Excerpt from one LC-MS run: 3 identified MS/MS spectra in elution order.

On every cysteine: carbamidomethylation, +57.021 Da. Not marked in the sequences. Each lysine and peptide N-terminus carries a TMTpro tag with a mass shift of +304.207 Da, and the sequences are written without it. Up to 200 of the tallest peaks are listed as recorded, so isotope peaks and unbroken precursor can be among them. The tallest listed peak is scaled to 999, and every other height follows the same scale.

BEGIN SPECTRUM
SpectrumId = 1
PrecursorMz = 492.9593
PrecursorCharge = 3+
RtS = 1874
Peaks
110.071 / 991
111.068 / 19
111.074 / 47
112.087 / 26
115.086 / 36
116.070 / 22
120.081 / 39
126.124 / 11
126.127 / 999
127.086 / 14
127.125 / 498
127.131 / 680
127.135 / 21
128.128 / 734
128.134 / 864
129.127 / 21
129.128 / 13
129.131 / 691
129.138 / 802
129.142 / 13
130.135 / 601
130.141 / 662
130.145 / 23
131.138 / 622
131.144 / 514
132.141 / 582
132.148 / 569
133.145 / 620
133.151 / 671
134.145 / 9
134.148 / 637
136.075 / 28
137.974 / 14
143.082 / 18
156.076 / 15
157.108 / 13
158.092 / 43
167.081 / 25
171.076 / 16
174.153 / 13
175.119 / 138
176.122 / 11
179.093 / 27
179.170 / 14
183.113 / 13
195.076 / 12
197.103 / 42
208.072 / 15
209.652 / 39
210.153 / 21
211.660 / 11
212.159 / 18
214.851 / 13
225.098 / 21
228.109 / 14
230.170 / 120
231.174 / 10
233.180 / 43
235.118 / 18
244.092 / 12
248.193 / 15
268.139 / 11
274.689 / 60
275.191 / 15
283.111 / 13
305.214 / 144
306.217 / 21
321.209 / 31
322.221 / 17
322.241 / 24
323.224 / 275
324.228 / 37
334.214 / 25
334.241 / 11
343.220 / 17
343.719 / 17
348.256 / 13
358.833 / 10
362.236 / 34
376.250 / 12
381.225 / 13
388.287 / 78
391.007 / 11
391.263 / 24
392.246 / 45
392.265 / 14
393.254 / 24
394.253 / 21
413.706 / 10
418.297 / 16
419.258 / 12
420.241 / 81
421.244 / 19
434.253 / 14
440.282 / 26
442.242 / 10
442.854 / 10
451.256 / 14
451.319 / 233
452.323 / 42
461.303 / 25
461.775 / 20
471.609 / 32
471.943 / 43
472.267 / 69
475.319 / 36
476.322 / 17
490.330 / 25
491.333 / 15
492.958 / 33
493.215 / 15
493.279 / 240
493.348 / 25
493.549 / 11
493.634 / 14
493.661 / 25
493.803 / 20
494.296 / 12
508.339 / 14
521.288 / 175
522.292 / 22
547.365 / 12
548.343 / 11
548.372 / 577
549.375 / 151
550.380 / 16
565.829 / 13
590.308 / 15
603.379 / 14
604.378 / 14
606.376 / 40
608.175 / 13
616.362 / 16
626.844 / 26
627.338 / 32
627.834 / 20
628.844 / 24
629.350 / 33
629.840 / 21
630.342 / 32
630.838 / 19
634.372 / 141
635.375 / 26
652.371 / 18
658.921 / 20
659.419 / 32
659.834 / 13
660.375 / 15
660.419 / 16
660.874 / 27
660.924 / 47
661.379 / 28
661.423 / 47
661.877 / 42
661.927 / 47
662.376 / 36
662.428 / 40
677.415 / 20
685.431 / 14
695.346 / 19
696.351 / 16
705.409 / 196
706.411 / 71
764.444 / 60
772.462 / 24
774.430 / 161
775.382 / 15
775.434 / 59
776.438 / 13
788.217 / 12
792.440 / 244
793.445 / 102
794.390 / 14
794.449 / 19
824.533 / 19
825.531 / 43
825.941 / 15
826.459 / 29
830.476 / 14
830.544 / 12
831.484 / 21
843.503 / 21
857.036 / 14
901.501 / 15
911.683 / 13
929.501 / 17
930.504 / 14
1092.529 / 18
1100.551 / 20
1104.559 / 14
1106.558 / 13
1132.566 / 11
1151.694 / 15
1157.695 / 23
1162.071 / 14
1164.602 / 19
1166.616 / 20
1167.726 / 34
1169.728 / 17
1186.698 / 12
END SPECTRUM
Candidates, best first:
* DTIASHPK: 0.99
Peaks accounted for: 110.07 (imm(H)); 111.07 (imm(H) isotope); 126.12 (reporter ion); 126.13 (reporter ion); 127.13 (reporter ion); 127.13 (reporter ion); 127.14 (reporter ion); 128.13 (reporter ion); 128.13 (reporter ion); 129.13 (reporter ion); 129.13 (reporter ion); 129.13 (reporter ion); 129.14 (reporter ion); 129.14 (reporter ion); 130.14 (reporter ion); 130.14 (reporter ion); 130.15 (reporter ion); 131.14 (reporter ion); 131.14 (reporter ion); 132.14 (reporter ion); 132.15 (reporter ion); 133.15 (reporter ion); 133.15 (reporter ion); 134.15 (reporter ion); 134.15 (reporter ion); 197.10 (internal SH-CO); 225.10 (internal SH); 235.12 (internal HP); 274.69 (y2++); 275.19 (y2++ isotope); 305.21 (cleaved tag); 306.22 (cleaved tag isotope); 343.22 (y3++); 392.25 (a1); 420.24 (b1); 421.24 (b1 isotope); 451.32 (y1); 452.32 (y1 isotope); 492.96 (parent+++); 521.29 (b2); 522.29 (b2 isotope); 548.37 (y2); 549.38 (y2 isotope); 550.38 (y2 2nd isotope); 606.38 (a3); 616.36 (b3-H2O); 634.37 (b3); 635.38 (b3 isotope); 677.42 (a4); 685.43 (y3); 705.41 (b4); 706.41 (b4 isotope); 764.44 (a5); 772.46 (y4); 774.43 (b5-H2O); 775.43 (b5-H2O isotope); 776.44 (b5-H2O 2nd isotope); 792.44 (b5); 793.45 (b5 isotope); 794.45 (b5 2nd isotope); 843.50 (y5); 901.50 (a6); 929.50 (b6); 930.50 (b6 isotope)

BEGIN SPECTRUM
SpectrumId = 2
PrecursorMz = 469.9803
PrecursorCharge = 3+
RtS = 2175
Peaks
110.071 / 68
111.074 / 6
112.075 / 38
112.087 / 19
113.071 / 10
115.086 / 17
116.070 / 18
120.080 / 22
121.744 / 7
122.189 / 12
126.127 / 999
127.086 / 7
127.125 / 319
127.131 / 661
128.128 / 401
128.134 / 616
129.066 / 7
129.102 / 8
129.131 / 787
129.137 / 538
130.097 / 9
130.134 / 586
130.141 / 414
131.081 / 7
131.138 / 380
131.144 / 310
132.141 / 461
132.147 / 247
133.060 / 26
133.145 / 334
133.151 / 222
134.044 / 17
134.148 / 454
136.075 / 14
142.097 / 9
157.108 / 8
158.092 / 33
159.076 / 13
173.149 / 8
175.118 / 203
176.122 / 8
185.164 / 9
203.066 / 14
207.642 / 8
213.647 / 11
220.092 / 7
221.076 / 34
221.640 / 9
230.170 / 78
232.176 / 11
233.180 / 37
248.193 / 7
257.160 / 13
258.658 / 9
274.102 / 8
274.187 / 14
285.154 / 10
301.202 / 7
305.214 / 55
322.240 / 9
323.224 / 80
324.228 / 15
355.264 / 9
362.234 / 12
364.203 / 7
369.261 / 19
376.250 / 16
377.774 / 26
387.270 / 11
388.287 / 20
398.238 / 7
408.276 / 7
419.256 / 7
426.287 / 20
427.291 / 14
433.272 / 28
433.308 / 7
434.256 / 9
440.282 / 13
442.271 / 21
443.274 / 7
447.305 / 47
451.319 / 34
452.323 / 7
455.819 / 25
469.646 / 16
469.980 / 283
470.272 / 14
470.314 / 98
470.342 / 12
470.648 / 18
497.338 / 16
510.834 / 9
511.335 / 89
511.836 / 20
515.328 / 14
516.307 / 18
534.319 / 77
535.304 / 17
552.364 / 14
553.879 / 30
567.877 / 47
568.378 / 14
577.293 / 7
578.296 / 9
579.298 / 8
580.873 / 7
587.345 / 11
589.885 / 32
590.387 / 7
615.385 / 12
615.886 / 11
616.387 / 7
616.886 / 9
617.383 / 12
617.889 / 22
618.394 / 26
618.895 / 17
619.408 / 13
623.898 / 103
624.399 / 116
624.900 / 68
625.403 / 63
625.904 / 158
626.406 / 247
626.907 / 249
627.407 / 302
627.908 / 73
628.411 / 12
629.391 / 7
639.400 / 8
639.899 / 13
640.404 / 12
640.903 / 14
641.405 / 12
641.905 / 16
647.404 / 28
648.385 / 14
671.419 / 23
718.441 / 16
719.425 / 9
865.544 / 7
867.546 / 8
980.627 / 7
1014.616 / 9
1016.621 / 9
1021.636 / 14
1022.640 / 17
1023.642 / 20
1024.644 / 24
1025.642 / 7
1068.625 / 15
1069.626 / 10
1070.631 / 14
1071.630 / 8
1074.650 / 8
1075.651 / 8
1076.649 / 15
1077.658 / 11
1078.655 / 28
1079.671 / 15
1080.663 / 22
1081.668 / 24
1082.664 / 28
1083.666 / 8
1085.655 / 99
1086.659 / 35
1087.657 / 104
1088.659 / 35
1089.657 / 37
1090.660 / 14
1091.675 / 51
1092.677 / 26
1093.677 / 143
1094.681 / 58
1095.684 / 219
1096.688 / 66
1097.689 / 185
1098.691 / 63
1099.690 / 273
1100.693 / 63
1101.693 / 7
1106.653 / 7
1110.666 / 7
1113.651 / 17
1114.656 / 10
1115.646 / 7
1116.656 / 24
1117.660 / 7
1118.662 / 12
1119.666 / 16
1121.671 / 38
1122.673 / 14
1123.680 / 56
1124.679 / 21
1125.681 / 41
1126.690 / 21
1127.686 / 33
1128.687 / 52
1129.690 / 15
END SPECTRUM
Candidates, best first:
* KGVQIVR: 0.90
Peaks accounted for: 112.09 (imm(R-NH3)); 126.13 (reporter ion); 127.13 (reporter ion); 127.13 (reporter ion); 128.13 (reporter ion); 128.13 (reporter ion); 129.13 (reporter ion); 129.14 (reporter ion); 130.13 (reporter ion); 130.14 (reporter ion); 131.14 (reporter ion); 131.14 (reporter ion); 132.14 (reporter ion); 132.15 (reporter ion); 133.15 (reporter ion); 133.15 (reporter ion); 134.15 (reporter ion); 157.11 (y1-H2O); 158.09 (y1-NH3); 175.12 (y1); 176.12 (y1 isotope); 257.16 (y2-NH3); 274.19 (y2); 305.21 (cleaved tag); 369.26 (b1++); 387.27 (y3); 447.31 (b3++); 469.98 (parent+++); 470.31 (parent+++ isotope); 470.65 (parent+++ 2nd isotope); 511.34 (b4++); 511.84 (b4++ isotope); 515.33 (y4); 567.88 (b5++); 568.38 (b5++ isotope); 671.42 (y6)

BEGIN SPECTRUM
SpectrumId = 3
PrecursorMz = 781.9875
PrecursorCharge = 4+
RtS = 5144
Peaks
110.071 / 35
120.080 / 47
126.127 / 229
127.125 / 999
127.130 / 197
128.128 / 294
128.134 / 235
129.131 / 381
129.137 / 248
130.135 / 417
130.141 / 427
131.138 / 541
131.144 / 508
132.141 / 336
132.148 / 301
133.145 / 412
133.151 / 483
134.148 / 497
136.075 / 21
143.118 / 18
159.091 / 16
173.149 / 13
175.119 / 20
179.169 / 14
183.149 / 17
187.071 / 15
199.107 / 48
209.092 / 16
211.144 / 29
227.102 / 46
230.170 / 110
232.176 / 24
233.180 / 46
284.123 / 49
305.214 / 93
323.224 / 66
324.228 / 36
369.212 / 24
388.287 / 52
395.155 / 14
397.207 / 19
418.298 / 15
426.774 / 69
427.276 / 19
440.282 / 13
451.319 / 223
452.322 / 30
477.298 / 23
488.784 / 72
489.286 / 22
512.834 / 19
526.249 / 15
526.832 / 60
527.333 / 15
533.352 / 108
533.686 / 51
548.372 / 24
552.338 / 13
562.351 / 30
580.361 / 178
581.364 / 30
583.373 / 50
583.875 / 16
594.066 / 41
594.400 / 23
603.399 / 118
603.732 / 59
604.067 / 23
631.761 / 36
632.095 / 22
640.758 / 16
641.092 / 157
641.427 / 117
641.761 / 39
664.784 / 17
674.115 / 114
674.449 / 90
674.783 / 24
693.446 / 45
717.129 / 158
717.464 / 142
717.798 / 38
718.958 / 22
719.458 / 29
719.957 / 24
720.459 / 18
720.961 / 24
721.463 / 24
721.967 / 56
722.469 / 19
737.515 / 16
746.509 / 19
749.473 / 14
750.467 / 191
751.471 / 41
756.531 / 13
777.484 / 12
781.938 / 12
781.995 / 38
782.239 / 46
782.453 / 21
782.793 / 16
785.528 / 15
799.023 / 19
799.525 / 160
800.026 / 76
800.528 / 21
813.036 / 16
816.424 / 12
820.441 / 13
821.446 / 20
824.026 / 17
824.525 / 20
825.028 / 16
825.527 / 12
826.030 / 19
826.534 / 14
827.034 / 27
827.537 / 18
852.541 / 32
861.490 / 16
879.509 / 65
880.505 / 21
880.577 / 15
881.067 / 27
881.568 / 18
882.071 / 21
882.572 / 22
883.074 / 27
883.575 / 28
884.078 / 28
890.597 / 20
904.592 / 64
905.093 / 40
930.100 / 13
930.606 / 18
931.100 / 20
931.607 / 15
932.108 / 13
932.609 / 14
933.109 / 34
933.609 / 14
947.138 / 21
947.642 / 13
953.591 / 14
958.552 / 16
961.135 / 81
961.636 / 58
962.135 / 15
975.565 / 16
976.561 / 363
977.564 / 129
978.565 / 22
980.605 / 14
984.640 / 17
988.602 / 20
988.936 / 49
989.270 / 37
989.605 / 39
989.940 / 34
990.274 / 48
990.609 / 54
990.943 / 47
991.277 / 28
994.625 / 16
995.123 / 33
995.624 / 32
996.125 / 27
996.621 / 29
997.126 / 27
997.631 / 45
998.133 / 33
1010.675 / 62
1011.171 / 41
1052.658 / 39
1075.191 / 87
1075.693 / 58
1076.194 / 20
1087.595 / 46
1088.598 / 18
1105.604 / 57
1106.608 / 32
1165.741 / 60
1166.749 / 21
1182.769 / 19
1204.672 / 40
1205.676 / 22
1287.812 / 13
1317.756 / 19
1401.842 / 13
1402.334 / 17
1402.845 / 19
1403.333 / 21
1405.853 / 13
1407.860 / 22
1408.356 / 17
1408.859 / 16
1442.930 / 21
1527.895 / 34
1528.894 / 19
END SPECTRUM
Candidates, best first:
* KDTVIKPLLVEPEGLEK: 0.99
Peaks accounted for: 126.13 (reporter ion); 127.13 (reporter ion); 127.13 (reporter ion); 128.13 (reporter ion); 128.13 (reporter ion); 129.13 (reporter ion); 129.14 (reporter ion); 130.14 (reporter ion); 130.14 (reporter ion); 131.14 (reporter ion); 131.14 (reporter ion); 132.14 (reporter ion); 132.15 (reporter ion); 133.15 (reporter ion); 133.15 (reporter ion); 134.15 (reporter ion); 183.15 (internal PL-CO); 187.07 (internal EG); 199.11 (internal EP-CO); 209.09 (internal EP-H2O); 211.14 (internal PL); 227.10 (internal EP); 284.12 (internal PEG); 305.21 (cleaved tag); 324.23 (internal PLL); 397.21 (internal PEGL); 426.77 (b2++); 427.28 (b2++ isotope); 451.32 (y1); 452.32 (y1 isotope); 477.30 (b3++); 488.78 (y6++); 489.29 (y6++ isotope); 526.25 (internal PEGLE); 526.83 (b4++); 527.33 (b4++ isotope); 533.35 (b6+++); 533.69 (b6+++ isotope); 552.34 (internal PLLVE); 562.35 (y2-H2O); 580.36 (y2); 581.36 (y2 isotope); 583.37 (b5++); 583.88 (b5++ isotope); 603.40 (b8+++); 603.73 (b8+++ isotope); 604.07 (b8+++ 2nd isotope); 641.09 (b9+++); 641.43 (b9+++ isotope); 641.76 (b9+++ 2nd isotope); 674.12 (b10+++); 674.45 (b10+++ isotope); 674.78 (b10+++ 2nd isotope); 693.45 (y3); 717.13 (b11+++); 717.46 (b11+++ isotope); 717.80 (b11+++ 2nd isotope); 737.52 (b1); 746.51 (internal TVIK); 749.47 (b12+++); 750.47 (y4); 751.47 (y4 isotope); 756.53 (internal IKPL); 777.48 (parent-H2O++++); 799.53 (b6++); 800.03 (b6++ isotope); 800.53 (b6++ 2nd isotope); 852.54 (b2); 861.49 (y5-H2O); 879.51 (y5); 880.51 (y5 isotope); 904.59 (b8++); 905.09 (b8++ isotope); 953.59 (b3); 958.55 (y6-H2O); 961.14 (b9++); 961.64 (b9++ isotope); 962.14 (b9++ 2nd isotope); 976.56 (y6); 977.56 (y6 isotope); 978.57 (y6 2nd isotope); 980.61 (y12++); 1010.68 (b10++); 1011.17 (b10++ isotope); 1052.66 (b4); 1075.19 (b11++); 1075.69 (b11++ isotope); 1076.19 (b11++ 2nd isotope); 1087.60 (y7-H2O); 1088.60 (y7-H2O isotope); 1105.60 (y7); 1106.61 (y7 isotope); 1165.74 (b5); 1166.75 (b5 isotope); 1204.67 (y8); 1205.68 (y8 isotope); 1317.76 (y9); 1527.90 (y11); 1528.89 (y11 isotope)

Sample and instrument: The sample originates from Homo sapiens. The protein sample was treated with trypsin for digestion. Mass spectrometer Orbitrap Exploris 480, fragmentation HCD.